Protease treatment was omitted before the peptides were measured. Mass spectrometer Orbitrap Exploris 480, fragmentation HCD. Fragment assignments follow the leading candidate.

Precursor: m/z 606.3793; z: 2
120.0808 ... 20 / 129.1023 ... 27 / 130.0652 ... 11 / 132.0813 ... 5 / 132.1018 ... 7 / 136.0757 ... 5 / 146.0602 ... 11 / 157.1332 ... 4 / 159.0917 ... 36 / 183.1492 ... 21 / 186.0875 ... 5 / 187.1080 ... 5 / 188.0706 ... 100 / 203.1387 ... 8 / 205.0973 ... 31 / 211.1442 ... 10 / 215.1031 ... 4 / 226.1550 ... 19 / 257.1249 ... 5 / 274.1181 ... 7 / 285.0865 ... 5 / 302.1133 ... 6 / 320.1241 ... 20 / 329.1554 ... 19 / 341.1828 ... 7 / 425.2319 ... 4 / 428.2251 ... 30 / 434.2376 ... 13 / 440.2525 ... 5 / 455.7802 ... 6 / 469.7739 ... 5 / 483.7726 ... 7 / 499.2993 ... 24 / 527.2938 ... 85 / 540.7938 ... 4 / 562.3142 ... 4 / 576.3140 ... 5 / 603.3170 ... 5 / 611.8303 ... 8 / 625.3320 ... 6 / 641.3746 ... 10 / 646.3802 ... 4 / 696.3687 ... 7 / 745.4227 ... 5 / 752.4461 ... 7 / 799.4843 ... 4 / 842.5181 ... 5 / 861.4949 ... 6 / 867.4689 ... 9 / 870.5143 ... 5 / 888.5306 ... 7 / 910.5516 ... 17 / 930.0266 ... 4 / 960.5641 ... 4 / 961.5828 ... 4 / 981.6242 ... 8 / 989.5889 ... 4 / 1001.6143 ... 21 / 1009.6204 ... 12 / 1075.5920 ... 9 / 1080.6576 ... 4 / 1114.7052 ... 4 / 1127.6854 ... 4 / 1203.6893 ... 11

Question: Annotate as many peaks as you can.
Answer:
mz,ion
132.1018,y1
203.1387,y2
888.5306,y8
1001.6143,y9
1114.7052,y10
211.1442,b2
910.5516,b8
455.7802,b8^2
1009.6204,b9
1080.6576,b10
183.1492,a2
981.6242,a9
136.0757,immonium Y

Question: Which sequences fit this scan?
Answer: PILYRPVAVAL (secure)

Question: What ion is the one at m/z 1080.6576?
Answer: It is b10 at m/z 1080.6576: the first 10 residues (PILYRPVAVA), charge 1+.

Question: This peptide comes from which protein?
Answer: Pyruvate kinase PKM (PKM, P14618, Homo sapiens), residues 102 to 112.